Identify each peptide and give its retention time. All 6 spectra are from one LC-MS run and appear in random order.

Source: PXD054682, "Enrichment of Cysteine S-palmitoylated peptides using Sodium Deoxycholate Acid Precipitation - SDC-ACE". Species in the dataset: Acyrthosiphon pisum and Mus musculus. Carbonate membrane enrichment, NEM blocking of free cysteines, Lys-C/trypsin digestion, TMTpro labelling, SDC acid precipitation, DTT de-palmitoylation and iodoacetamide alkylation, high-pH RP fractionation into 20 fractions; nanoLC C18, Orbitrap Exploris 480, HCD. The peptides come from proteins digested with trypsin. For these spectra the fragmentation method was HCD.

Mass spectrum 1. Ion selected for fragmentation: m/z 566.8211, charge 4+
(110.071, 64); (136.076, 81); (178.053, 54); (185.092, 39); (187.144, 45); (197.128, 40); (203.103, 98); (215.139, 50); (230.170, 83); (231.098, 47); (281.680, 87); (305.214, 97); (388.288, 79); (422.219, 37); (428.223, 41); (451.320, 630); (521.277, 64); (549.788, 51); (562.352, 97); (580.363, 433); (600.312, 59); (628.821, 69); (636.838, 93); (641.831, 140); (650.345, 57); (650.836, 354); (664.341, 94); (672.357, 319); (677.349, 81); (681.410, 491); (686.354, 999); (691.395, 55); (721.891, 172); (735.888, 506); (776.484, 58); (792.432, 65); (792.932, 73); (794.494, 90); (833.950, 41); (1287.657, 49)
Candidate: YRC[Carbamidomethyl]EK[TMTpro]GTTAVLTEK[TMTpro]
ID confidence: high
Annotation:
(110.071, 64) <?>; (136.076, 81) <Y immonium>; (178.053, 54) <?>; (185.092, 39) <int TT-H2O>; (187.144, 45) <int LT-CO>; (197.128, 40) <int LT-H2O>; (203.103, 98) <int TT>; (215.139, 50) <int LT>; (230.170, 83) <?>; (231.098, 47) <int TE>; (281.680, 87) <y2-H2O++>; (305.214, 97) <intact tag>; (388.288, 79) <?>; (422.219, 37) <?>; (428.223, 41) <?>; (451.320, 630) <y1>; (521.277, 64) <b5++>; (549.788, 51) <b6++>; (562.352, 97) <y2-H2O>; (580.363, 433) <y2>; (600.312, 59) <b7++>; (628.821, 69) <?>; (636.838, 93) <?>; (641.831, 140) <b8-H2O++>; (650.345, 57) <?>; (650.836, 354) <b8++>; (664.341, 94) <?>; (672.357, 319) <?>; (677.349, 81) <b9-H2O++>; (681.410, 491) <y3>; (686.354, 999) <b9++>; (691.395, 55) <?>; (721.891, 172) <?>; (735.888, 506) <b10++>; (776.484, 58) <y4-H2O>; (792.432, 65) <b11++>; (792.932, 73) <b11++ M+1>; (794.494, 90) <y4>; (833.950, 41) <b12-H2O++>; (1287.657, 49) <?>
RT: 50.2 min

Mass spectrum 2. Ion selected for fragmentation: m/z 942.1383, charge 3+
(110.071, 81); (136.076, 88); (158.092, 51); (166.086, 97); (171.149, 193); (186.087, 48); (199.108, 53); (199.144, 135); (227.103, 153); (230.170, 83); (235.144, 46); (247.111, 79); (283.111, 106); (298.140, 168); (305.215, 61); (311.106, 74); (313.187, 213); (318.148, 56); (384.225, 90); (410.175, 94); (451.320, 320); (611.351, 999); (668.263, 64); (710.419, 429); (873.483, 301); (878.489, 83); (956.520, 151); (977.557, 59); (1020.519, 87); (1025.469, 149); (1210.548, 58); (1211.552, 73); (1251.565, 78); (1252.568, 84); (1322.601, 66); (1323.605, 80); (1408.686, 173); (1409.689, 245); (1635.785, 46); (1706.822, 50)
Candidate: VVNAPIFHVNSDDPEAVM[Oxidation]YVC[Carbamidomethyl]K[TMTpro]
ID confidence: high
Annotation:
(110.071, 81) <H immonium>; (136.076, 88) <Y immonium>; (158.092, 51) <int NA-CO>; (166.086, 97) <?>; (171.149, 193) <a2>; (186.087, 48) <int NA>; (199.108, 53) <int PE-CO>; (199.144, 135) <b2>; (227.103, 153) <int PE>; (230.170, 83) <?>; (235.144, 46) <?>; (247.111, 79) <int VM[Oxidation]>; (283.111, 106) <int M[Oxidation]Y-CO>; (298.140, 168) <int PEA>; (305.215, 61) <intact tag>; (311.106, 74) <int M[Oxidation]Y>; (313.187, 213) <b3>; (318.148, 56) <int AVM[Oxidation]>; (384.225, 90) <b4>; (410.175, 94) <int VM[Oxidation]Y>; (451.320, 320) <y1>; (611.351, 999) <y2>; (668.263, 64) <?>; (710.419, 429) <y3>; (873.483, 301) <y4>; (878.489, 83) <b8>; (956.520, 151) <y5-CH4SO>; (977.557, 59) <b9>; (1020.519, 87) <y5>; (1025.469, 149) <?>; (1210.548, 58) <?>; (1211.552, 73) <?>; (1251.565, 78) <?>; (1252.568, 84) <?>; (1322.601, 66) <?>; (1323.605, 80) <?>; (1408.686, 173) <b13>; (1409.689, 245) <b13 M+1>; (1635.785, 46) <?>; (1706.822, 50) <?>
RT: 74.5 min

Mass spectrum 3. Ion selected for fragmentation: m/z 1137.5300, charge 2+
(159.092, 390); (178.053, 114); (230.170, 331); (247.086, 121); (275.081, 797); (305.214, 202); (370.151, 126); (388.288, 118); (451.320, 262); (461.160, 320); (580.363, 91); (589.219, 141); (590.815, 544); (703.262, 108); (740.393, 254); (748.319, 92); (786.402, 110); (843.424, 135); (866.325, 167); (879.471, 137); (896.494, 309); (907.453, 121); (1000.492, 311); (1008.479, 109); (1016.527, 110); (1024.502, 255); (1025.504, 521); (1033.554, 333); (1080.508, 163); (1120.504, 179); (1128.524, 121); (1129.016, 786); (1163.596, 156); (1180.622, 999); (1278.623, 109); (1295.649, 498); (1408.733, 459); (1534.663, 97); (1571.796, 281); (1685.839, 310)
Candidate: NC[Carbamidomethyl]WQNYLDFHRC[Carbamidomethyl]EK[TMTpro]
ID confidence: high
Annotation:
(159.092, 390) <W immonium>; (178.053, 114) <?>; (230.170, 331) <?>; (247.086, 121) <a2>; (275.081, 797) <b2>; (305.214, 202) <intact tag>; (370.151, 126) <?>; (388.288, 118) <?>; (451.320, 262) <y1>; (461.160, 320) <b3>; (580.363, 91) <y2>; (589.219, 141) <b4>; (590.815, 544) <?>; (703.262, 108) <b5>; (740.393, 254) <y3>; (748.319, 92) <?>; (786.402, 110) <y9++>; (843.424, 135) <y10++>; (866.325, 167) <b6>; (879.471, 137) <y4-NH3>; (896.494, 309) <y4>; (907.453, 121) <y11++>; (1000.492, 311) <y12++>; (1008.479, 109) <?>; (1016.527, 110) <y5-NH3>; (1024.502, 255) <?>; (1025.504, 521) <?>; (1033.554, 333) <y5>; (1080.508, 163) <y13++>; (1120.504, 179) <?>; (1128.524, 121) <prec-H2O++>; (1129.016, 786) <prec-NH3++>; (1163.596, 156) <y6-NH3>; (1180.622, 999) <y6>; (1278.623, 109) <y7-NH3>; (1295.649, 498) <y7>; (1408.733, 459) <y8>; (1534.663, 97) <b11>; (1571.796, 281) <y9>; (1685.839, 310) <y10>
RT: 64.6 min

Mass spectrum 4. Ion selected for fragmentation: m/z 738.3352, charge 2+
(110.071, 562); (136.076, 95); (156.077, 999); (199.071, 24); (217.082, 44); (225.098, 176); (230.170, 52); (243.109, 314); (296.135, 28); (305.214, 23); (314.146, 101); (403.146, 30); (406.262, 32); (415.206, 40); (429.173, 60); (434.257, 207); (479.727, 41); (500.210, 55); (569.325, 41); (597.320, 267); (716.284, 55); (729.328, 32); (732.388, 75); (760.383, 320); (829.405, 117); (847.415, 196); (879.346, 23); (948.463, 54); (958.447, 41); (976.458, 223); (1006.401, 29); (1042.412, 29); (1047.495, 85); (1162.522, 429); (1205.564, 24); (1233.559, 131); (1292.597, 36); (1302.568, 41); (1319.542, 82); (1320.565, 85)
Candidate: [TMTpro]-EYYSEADASH
ID confidence: high
Annotation:
(110.071, 562) <H immonium>; (136.076, 95) <Y immonium>; (156.077, 999) <y1>; (199.071, 24) <int SE-H2O>; (217.082, 44) <int SE>; (225.098, 176) <y2-H2O>; (230.170, 52) <?>; (243.109, 314) <y2>; (296.135, 28) <y3-H2O>; (305.214, 23) <intact tag>; (314.146, 101) <y3>; (403.146, 30) <int SEAD>; (406.262, 32) <a1>; (415.206, 40) <?>; (429.173, 60) <y4>; (434.257, 207) <b1>; (479.727, 41) <?>; (500.210, 55) <y5>; (569.325, 41) <a2>; (597.320, 267) <b2>; (716.284, 55) <y7>; (729.328, 32) <prec-H2O++>; (732.388, 75) <a3>; (760.383, 320) <b3>; (829.405, 117) <b4-H2O>; (847.415, 196) <b4>; (879.346, 23) <y8>; (948.463, 54) <a5>; (958.447, 41) <b5-H2O>; (976.458, 223) <b5>; (1006.401, 29) <?>; (1042.412, 29) <y9>; (1047.495, 85) <b6>; (1162.522, 429) <b7>; (1205.564, 24) <a8>; (1233.559, 131) <b8>; (1292.597, 36) <?>; (1302.568, 41) <?>; (1319.542, 82) <?>; (1320.565, 85) <?>
RT: 43.4 min

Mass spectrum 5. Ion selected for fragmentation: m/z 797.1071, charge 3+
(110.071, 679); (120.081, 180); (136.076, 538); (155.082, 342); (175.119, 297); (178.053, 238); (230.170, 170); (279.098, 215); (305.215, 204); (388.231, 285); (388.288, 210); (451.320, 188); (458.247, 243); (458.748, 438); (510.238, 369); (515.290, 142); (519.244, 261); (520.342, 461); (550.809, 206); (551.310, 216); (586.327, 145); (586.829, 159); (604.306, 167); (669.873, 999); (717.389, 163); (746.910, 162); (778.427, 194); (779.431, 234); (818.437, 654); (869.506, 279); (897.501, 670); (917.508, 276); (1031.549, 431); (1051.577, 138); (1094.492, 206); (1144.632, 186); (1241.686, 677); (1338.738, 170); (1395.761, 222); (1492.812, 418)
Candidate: SK[TMTpro]YDVPGPPLNVTITDVNR
ID confidence: high
Annotation:
(110.071, 679) <?>; (120.081, 180) <?>; (136.076, 538) <Y immonium>; (155.082, 342) <int PG>; (175.119, 297) <y1>; (178.053, 238) <?>; (230.170, 170) <?>; (279.098, 215) <int YD>; (305.215, 204) <intact tag>; (388.231, 285) <y3>; (388.288, 210) <?>; (451.320, 188) <?>; (458.247, 243) <?>; (458.748, 438) <?>; (510.238, 369) <?>; (515.290, 142) <?>; (519.244, 261) <?>; (520.342, 461) <b2>; (550.809, 206) <?>; (551.310, 216) <?>; (586.327, 145) <?>; (586.829, 159) <?>; (604.306, 167) <y5>; (669.873, 999) <y12++>; (717.389, 163) <y6>; (746.910, 162) <y14++>; (778.427, 194) <?>; (779.431, 234) <?>; (818.437, 654) <y7>; (869.506, 279) <a5>; (897.501, 670) <b5>; (917.508, 276) <y8>; (1031.549, 431) <y9>; (1051.577, 138) <b7>; (1094.492, 206) <?>; (1144.632, 186) <y10>; (1241.686, 677) <y11>; (1338.738, 170) <y12>; (1395.761, 222) <y13>; (1492.812, 418) <y14>
RT: 74.4 min

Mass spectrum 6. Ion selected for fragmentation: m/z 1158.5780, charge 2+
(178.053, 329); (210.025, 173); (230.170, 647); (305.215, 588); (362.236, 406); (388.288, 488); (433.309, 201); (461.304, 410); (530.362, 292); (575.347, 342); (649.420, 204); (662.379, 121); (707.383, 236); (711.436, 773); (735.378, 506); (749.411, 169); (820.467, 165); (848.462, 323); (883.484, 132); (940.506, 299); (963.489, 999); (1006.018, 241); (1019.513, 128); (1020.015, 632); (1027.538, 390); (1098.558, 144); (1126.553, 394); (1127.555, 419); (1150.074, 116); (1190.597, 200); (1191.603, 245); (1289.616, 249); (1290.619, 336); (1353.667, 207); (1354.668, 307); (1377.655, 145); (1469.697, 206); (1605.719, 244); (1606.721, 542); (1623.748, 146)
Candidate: [TMTpro]-GVNC[Carbamidomethyl]IDYYSGGDK[TMTpro]PY
ID confidence: high
Annotation:
(178.053, 329) <?>; (210.025, 173) <?>; (230.170, 647) <?>; (305.215, 588) <intact tag>; (362.236, 406) <b1>; (388.288, 488) <?>; (433.309, 201) <a2>; (461.304, 410) <b2>; (530.362, 292) <int K[TMTpro]P>; (575.347, 342) <b3>; (649.420, 204) <?>; (662.379, 121) <int GGDK[TMTpro]>; (707.383, 236) <a4>; (711.436, 773) <y3>; (735.378, 506) <b4>; (749.411, 169) <?>; (820.467, 165) <a5>; (848.462, 323) <b5>; (883.484, 132) <y5>; (940.506, 299) <y6>; (963.489, 999) <b6>; (1006.018, 241) <?>; (1019.513, 128) <b13++>; (1020.015, 632) <?>; (1027.538, 390) <y7>; (1098.558, 144) <a7>; (1126.553, 394) <b7>; (1127.555, 419) <b7 M+1>; (1150.074, 116) <prec-NH3++>; (1190.597, 200) <y8>; (1191.603, 245) <y8 M+1>; (1289.616, 249) <b8>; (1290.619, 336) <b8 M+1>; (1353.667, 207) <y9>; (1354.668, 307) <y9 M+1>; (1377.655, 145) <?>; (1469.697, 206) <?>; (1605.719, 244) <b12>; (1606.721, 542) <?>; (1623.748, 146) <?>
RT: 70.4 min